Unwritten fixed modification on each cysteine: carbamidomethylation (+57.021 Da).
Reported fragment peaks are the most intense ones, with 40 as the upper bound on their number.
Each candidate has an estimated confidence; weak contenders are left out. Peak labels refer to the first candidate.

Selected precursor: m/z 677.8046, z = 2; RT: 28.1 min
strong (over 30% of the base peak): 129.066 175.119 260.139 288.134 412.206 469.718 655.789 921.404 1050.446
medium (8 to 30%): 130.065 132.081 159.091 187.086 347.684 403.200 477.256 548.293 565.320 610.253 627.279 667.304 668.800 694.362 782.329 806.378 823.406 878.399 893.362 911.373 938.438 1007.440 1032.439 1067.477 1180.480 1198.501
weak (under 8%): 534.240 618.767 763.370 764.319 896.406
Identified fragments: 175.119 -> y1; 565.320 -> y4; 694.362 -> y5; 347.684 -> y5²⁺; 823.406 -> y6; 412.206 -> y6²⁺; 938.438 -> y7; 469.718 -> y7²⁺; 1067.477 -> y8; 534.240 -> y8²⁺; 627.279 -> y9²⁺; 288.134 -> b2; 1180.480 -> b9; 477.256 -> y3-NH3; 548.293 -> y4-NH3; 806.378 -> y6-NH3; 403.200 -> y6-H2O²⁺; 921.404 -> y7-NH3; 1050.446 -> y8-NH3; 618.767 -> y9-NH3²⁺; 260.139 -> a2; 668.800 -> precursor-H2O²⁺; 159.091 -> immonium W
Top hit: TWEDEEAYRR
Match probability: 99%
Calculated mass: 1353.5949 Da
Matched intensity: 71%
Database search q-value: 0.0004
Measured neutral mass: 1353.595 Da
Residues whose order the peaks leave open: A7-R9

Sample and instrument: Proteolysis: trypsin. Acquired on Orbitrap Fusion.